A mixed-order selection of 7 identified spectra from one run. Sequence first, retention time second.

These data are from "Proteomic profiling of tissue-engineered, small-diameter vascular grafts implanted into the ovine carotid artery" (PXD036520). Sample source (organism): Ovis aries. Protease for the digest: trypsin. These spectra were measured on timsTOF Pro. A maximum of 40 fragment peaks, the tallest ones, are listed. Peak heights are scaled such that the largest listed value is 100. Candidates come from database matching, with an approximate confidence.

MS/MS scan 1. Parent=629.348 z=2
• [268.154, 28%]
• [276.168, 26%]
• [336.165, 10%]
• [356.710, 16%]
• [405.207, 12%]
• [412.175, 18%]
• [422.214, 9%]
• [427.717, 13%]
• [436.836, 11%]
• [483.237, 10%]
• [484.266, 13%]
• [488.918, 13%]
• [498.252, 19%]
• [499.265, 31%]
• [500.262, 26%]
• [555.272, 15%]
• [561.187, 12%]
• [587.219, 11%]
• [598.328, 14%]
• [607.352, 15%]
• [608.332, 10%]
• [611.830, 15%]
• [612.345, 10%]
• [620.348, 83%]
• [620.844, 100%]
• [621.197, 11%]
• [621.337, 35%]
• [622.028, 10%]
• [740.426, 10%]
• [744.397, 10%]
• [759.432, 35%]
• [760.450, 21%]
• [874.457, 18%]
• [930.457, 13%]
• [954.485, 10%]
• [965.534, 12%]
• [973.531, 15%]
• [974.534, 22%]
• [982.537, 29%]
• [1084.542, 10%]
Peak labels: 276.168 is y2+ +TR; 405.207 is y3+ +E; 759.432 is y6+ +QIL; 874.457 is y7+ +D; 973.531 is y8+ +V; 499.265 is b4+; 982.537 is b8+; 620.348 is prec-H2O++; 620.844 is prec-NH3++
Rank 1: QRVDQILETR (99%)
RT (min): 17.4

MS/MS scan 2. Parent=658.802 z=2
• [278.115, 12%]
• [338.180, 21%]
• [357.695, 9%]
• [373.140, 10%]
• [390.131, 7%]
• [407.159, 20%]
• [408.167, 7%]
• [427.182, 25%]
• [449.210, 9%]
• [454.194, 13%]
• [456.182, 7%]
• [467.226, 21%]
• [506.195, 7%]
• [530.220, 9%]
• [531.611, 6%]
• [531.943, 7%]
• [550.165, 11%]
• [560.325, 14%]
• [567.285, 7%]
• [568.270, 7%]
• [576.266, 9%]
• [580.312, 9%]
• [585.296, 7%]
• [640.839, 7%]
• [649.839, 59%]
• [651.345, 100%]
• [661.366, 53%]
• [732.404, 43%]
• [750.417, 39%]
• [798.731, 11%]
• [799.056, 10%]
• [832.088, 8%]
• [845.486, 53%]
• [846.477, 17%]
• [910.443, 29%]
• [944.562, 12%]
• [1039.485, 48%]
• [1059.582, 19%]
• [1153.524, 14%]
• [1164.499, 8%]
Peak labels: 338.180 is y2+ +YR; 467.226 is y3+ +E; 580.312 is y4+ +L; 651.345 is y5+ +A; 750.417 is y6+ +V; 910.443 is y7+ +C(cam); 1039.485 is y8+ +E; 1153.524 is y9+ +N; 278.115 is b2+ +YN; 407.159 is b3+ +E; 449.210 is y3-H2O+; 732.404 is y6-H2O+; 568.270 is y9-H2O++; 390.131 is b3-NH3+; 550.165 is b4-NH3+
Rank 1: YNEC(cam)VALEYR (99%)
RT (min): 21.6

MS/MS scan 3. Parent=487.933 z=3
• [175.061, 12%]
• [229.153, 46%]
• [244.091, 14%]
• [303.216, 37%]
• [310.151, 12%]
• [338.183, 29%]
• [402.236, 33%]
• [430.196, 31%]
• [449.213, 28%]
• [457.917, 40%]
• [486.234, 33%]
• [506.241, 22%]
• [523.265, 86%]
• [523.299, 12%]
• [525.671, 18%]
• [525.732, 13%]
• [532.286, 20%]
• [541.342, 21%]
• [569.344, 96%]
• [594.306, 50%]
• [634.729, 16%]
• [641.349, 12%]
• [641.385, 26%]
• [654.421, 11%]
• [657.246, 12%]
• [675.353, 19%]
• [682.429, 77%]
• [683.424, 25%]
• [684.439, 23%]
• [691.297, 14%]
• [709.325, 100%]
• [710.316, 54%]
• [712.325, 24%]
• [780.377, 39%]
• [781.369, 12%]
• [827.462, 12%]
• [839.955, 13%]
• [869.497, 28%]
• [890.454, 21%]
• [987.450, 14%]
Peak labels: 338.183 is y2+ +YR; 523.265 is y4+ +GQ; 594.306 is y5+ +A; 709.325 is y6+ +D; 780.377 is y7+ +A; 569.344 is b5+; 682.429 is b6+ +L; 449.213 is y3-NH3+; 506.241 is y4-NH3+
Rank 1: IARVELADAGQYR (99%)
RT (min): 18.9

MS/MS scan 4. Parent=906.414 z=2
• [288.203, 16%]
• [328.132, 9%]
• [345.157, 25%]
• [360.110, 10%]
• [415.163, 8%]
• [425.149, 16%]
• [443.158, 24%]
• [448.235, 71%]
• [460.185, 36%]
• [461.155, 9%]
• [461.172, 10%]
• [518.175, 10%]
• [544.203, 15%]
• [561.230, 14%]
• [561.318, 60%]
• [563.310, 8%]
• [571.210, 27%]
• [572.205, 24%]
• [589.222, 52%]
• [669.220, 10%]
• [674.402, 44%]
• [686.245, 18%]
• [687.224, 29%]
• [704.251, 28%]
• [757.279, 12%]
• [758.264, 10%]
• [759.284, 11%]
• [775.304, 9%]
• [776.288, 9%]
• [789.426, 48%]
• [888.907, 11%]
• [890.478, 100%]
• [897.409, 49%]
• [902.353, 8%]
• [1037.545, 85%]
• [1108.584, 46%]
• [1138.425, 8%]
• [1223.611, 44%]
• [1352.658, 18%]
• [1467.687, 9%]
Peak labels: 288.203 is y2+ +LR; 448.235 is y3+ +C(cam); 561.318 is y4+ +L; 674.402 is y5+ +I; 789.426 is y6+ +D; 890.478 is y7+ +T; 1037.545 is y8+ +F; 1108.584 is y9+ +A; 1223.611 is y10+ +D; 1352.658 is y11+ +E; 1467.687 is y12+ +D; 345.157 is b3+ +WGT; 460.185 is b4+ +D; 589.222 is b5+ +E; 704.251 is b6+ +D; 775.304 is b7+ +A; 1138.425 is b10+ +FTD; 571.210 is b5-H2O+; 686.245 is b6-H2O+; 757.279 is b7-H2O+; 561.230 is a5+; 897.409 is prec-H2O++; 461.155 is int TDED
Rank 1: WGTDEDAFTDILC(cam)LR (99%)
RT (min): 50.0

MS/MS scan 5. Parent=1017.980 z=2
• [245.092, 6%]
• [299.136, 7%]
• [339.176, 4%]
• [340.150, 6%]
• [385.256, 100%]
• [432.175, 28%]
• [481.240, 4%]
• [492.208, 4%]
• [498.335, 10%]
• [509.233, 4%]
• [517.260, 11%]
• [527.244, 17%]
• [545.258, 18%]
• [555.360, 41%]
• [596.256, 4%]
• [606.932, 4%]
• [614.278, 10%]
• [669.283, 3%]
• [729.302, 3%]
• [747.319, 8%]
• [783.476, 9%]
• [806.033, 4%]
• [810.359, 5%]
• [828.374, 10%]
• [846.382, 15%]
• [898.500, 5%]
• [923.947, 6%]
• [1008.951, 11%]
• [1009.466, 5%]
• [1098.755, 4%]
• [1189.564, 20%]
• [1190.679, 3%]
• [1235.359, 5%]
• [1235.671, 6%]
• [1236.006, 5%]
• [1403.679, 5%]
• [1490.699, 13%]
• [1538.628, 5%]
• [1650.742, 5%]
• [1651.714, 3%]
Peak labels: 385.256 is y3+ +PLR; 498.335 is y4+ +I; 555.360 is y5+ +G; 783.476 is y7+ +EV; 898.500 is y8+ +D; 1189.564 is y10+ +C(cam)M; 1403.679 is y12+ +DV; 1490.699 is y13+ +S; 923.947 is y16++ +QDL; 432.175 is b4+; 545.258 is b5+ +L; 747.319 is b7+ +SD; 846.382 is b8+ +V; 299.136 is b3-H2O+; 527.244 is b5-H2O+; 614.278 is b6-H2O+; 729.302 is b7-H2O+; 828.374 is b8-H2O+; 517.260 is a5+; 1009.466 is prec-NH3++
Rank 1: STQDLSDVC(cam)MDEVGIPLR (99%)
RT (min): 41.8

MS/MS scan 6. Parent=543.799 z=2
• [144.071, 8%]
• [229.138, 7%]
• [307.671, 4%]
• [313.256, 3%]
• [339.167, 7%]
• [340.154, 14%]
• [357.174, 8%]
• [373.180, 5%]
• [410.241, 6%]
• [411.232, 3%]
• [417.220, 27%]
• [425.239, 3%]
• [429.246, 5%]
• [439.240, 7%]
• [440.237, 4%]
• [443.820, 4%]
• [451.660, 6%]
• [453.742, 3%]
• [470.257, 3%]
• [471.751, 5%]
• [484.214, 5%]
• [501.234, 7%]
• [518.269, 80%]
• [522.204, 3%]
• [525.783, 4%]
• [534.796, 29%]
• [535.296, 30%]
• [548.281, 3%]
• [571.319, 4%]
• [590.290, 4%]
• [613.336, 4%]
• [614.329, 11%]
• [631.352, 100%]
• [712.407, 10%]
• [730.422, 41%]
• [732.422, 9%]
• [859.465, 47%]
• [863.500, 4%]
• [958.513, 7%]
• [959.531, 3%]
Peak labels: 417.220 is y3+ +NQR; 518.269 is y4+ +T; 631.352 is y5+ +L; 730.422 is y6+ +V; 859.465 is y7+ +E; 357.174 is b3+ +QVE; 613.336 is y5-H2O+; 614.329 is y5-NH3+; 307.671 is y5-NH3++; 712.407 is y6-H2O+; 339.167 is b3-H2O+; 340.154 is b3-NH3+; 534.796 is prec-H2O++; 535.296 is prec-H2O++ 13C
Rank 1: QVEVLTNQR (99%)
RT (min): 13.1

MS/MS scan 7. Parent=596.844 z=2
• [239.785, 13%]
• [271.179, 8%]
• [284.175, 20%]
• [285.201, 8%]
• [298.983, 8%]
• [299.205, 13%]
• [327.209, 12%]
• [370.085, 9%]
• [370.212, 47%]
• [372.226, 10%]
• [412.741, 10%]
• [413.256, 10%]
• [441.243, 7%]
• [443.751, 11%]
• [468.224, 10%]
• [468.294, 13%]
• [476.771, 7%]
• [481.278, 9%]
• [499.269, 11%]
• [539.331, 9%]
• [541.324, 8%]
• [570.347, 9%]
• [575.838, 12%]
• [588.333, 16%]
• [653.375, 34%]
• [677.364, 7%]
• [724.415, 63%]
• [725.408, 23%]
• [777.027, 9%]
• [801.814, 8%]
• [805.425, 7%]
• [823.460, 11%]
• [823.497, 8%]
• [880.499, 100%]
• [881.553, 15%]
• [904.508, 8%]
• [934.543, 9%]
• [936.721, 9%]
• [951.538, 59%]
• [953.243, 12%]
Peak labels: 284.175 is y2+ +HK; 468.294 is y4+ +LA; 880.499 is y7+ +QQR; 951.538 is y8+ +A; 441.243 is b4+; 725.408 is b6+ +QR; 588.333 is prec-NH3++
Rank 1: LQAQQRLAHK (90%)
RT (min): 40.1